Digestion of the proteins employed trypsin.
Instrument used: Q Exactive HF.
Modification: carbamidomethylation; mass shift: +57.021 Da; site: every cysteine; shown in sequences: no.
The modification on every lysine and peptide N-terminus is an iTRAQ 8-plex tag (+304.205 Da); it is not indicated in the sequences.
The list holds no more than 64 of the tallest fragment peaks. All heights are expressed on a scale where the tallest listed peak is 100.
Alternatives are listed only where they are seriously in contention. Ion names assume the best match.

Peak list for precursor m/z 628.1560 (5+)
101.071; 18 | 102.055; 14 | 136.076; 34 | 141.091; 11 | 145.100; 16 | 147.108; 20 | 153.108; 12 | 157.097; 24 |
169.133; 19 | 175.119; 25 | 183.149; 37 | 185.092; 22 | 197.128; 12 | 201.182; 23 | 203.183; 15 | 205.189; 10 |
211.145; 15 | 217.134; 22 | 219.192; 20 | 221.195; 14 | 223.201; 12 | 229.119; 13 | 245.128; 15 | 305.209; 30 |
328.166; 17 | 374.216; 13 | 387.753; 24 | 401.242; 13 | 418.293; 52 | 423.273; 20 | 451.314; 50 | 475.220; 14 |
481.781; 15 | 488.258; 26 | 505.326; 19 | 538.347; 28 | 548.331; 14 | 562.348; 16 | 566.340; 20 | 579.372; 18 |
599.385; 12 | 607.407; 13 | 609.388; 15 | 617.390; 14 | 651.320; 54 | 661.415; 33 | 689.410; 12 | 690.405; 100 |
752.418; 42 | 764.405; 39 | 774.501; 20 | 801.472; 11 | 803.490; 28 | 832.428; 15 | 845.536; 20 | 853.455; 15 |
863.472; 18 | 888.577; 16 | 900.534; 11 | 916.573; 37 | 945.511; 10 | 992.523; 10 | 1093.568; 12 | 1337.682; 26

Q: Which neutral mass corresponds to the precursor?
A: 3135.744 Da; that is (m/z − 1.00728) times 5.

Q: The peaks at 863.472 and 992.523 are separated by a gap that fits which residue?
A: The match is glutamate (E): gap 129.051, residue mass 129.043.

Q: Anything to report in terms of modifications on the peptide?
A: None.

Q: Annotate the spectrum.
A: 175.119 y1; 374.216 y3; 488.258 y4; 651.320 y5; 764.405 y6; 863.472 y7; 992.523 y8; 1093.568 y9; 1337.682 y11; 418.293 b1; 505.326 b2; 562.348 b3; 690.405 b4; 803.490 b5; 900.534 b6; 475.220 int. PFTE; 599.385 int. PSK-H2O; 617.390 int. PSK; 801.472 int. PSPSK; 101.071 immonium Q; 102.055 immonium E; 136.076 immonium Y; 305.209 tag ion

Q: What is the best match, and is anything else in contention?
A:
1) LSGQLPSPSKPVPFTEVLYNAQR [confident]

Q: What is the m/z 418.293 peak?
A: m/z 418.293 is assigned as b1, that is, the first residue (L), charge 1+.